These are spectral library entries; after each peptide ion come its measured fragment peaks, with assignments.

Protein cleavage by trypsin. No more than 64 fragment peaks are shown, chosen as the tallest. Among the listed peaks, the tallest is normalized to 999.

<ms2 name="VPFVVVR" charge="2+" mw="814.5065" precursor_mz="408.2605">
<productMz>86.098 120.081 157.105 158.095 169.134 171.154 175.120 217.134 219.145 245.133 247.144 257.160 274.189 344.205 346.207 356.239 373.252 455.319 457.164 472.328 513.302 514.331 585.327 601.375 619.402 629.378 716.442</productMz>
<ab>126 79 63 79 79 94 157 393 142 204 94 284 63 79 94 94 204 31 31 934 31 31 31 47 999 31 206</ab>
<ion>"" "F immonium" "" "y1-NH3+" "a2+" "" "y1+" "internal PF-CO" "" "internal PF" "internal FV" "y2-NH3+" "y2+" "b3+" "" "y3-NH3+" "y3+" "y4-NH3+" "" "y4+" "" "" "" "" "y5+" "" "y6+"</ion>
</ms2>
Reliability: firm, 99%

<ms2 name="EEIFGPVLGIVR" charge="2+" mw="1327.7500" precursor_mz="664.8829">
<productMz>86.097 102.053 110.073 120.078 129.100 136.061 157.094 159.087 175.117 195.074 197.128 231.093 241.081 254.153 256.162 259.094 267.119 270.187 285.150 317.220 356.141 367.234 388.255 409.184 427.168 427.267 498.208 503.289 507.206 525.768 531.256 542.189 557.372 579.305 602.346 641.285 679.312 710.364 715.425 740.381 753.506 786.354 810.513 825.363 853.429 870.409 892.443 949.603 951.380 957.607 986.528 1015.542 1042.446 1044.499 1044.549 1067.459 1070.659 1129.457 1206.523 1218.593 1260.549 1260.619 1264.733 1454.769</productMz>
<ab>999 333 291 375 375 556 294 209 281 252 333 624 294 208 333 791 500 291 208 250 169 208 500 198 169 197 166 125 154 125 166 166 250 152 127 125 86 125 130 83 502 83 766 83 83 83 132 83 83 916 83 83 83 42 42 83 166 83 83 83 42 42 83 44</ab>
<ion>"L/I immonium" "a1+" "" "F immonium" "" "" "" "" "y1+" "" "internal PV" "a2+" "b2-H2O+" "internal GPV" "" "b2+" "" "" "" "" "" "internal GPVL" "" "" "" "y4-NH3+" "" "" "" "" "" "" "y5+" "" "" "" "" "" "" "" "y7+" "" "y8+" "" "" "" "" "" "" "" "" "" "" "" "" "" "y10+" "" "" "" "" "" "" ""</ion>
</ms2>
Reliability: firm, 99%